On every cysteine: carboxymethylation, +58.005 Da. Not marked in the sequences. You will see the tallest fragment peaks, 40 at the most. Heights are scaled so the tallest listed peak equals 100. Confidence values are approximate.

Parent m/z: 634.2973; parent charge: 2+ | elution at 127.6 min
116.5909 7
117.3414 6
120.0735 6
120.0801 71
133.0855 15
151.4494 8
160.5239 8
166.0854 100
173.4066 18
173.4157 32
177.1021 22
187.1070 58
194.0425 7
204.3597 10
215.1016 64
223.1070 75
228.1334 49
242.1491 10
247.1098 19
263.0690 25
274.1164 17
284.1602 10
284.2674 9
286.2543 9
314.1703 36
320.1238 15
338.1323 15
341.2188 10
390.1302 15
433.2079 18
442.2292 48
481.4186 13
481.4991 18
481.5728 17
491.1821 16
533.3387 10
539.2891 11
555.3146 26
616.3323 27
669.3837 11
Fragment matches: 166.0854 is y1 | 223.1070 is y2 | 120.0801 is immonium F | 215.1016 is b2 | 187.1070 is a2 | 228.1334 is int. VQ | 442.2292 is b4 | 314.1703 is b3 | 555.3146 is b5 | 263.0690 is int. TC | 433.2079 is y4-H2O | 491.1821 is int. TCLD | 320.1238 is y3-H2O | 338.1323 is y3 | 390.1302 is int. CLD | 242.1491 is int. QI | 341.2188 is int. VQI
Hits: {"DVVQITCLDGF": 0.99}
Elemental formula: C55H86N12O20S
Error: -0.1 ppm
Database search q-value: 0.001
From protein: Complement C1s subcomponent (C1S, P09871)
Protein positions: 315-325
Precursor neutral mass: 1266.580 Da
Stretches of unproven order: D1-V2, T6-L8

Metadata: The sample analysed here came from Homo sapiens. Conditions of this sample: strain: adipose-derived mesenchymal stromal cells; material: conditioned medium; treatment: none (resting); extract: proteins retained on 3 kDa filter. Digestion: trypsin. Mass spectrometer used: Orbitrap Fusion.